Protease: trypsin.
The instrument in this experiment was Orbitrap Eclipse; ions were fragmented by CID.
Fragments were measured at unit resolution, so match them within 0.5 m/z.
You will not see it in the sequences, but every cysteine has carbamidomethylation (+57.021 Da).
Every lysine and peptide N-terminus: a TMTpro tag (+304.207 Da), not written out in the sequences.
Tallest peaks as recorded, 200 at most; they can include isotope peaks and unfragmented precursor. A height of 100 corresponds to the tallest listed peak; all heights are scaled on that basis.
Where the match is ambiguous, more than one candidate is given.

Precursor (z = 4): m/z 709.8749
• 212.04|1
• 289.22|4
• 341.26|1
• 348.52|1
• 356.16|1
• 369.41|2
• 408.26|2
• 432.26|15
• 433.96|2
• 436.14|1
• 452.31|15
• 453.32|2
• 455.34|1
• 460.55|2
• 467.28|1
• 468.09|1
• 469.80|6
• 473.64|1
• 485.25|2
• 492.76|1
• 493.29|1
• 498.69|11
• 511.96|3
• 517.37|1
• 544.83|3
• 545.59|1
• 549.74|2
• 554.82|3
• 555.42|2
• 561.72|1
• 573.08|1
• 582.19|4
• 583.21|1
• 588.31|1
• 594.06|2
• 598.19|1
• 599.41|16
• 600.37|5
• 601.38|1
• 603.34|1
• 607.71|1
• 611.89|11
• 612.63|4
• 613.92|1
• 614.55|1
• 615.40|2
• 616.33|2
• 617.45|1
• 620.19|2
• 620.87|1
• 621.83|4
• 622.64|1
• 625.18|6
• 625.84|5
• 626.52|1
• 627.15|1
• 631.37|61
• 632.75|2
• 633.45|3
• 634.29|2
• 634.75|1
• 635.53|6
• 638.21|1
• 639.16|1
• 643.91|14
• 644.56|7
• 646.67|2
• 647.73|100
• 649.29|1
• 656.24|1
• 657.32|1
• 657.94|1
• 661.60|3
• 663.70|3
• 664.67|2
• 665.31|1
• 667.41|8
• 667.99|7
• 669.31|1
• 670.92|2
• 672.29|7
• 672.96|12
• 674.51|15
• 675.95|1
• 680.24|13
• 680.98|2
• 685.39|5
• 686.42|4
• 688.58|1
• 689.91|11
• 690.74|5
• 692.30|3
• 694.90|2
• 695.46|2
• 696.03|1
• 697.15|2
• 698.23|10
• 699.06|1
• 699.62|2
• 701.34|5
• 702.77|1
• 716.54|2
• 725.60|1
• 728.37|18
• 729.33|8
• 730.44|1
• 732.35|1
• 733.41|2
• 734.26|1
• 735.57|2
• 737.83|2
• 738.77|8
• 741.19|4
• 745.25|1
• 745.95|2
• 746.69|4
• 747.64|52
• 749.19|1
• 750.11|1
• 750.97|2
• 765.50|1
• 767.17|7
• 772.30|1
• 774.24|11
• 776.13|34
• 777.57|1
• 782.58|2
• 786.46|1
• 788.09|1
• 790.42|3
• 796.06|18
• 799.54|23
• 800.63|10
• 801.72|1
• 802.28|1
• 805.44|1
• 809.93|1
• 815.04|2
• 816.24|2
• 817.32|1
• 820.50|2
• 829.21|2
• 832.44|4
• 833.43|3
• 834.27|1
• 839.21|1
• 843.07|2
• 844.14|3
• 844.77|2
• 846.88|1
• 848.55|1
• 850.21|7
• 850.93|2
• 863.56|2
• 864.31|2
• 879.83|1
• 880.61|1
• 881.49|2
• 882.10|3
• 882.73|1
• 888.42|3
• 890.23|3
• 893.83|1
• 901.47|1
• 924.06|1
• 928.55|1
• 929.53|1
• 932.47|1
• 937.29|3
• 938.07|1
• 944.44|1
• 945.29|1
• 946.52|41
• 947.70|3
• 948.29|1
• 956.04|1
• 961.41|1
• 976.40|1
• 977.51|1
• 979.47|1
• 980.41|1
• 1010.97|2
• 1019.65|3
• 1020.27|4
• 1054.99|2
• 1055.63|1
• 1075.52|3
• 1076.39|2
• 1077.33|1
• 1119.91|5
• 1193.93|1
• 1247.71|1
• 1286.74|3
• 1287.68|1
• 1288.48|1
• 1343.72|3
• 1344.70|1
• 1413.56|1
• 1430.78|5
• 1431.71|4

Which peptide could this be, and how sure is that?
KEELNAISGPNEFAEFYNR
Estimated probability: 99%

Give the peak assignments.
289.22 y2, 452.31 y3, 599.41 y4, 728.37 y5, 799.54 y6, 946.52 y7, 1075.52 y8, 1286.74 y10, 643.91 y10^2, 1343.72 y11, 672.29 y11^2, 1430.78 y12, 498.69 b3^2, 611.89 b5^2, 647.73 b6^2, 747.64 b8^2, 776.13 b9^2, 1019.65 b13^2, 453.32 y3 iso1, 600.37 y4 iso1, 729.33 y5 iso1, 800.63 y6 iso1, 947.70 y7 iso1, 1287.68 y10 iso1, 1344.70 y11 iso1, 1431.71 y12 iso1

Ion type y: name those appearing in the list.
y2, y3, y4, y5, y6, y7, y8, y10, y11 and y12.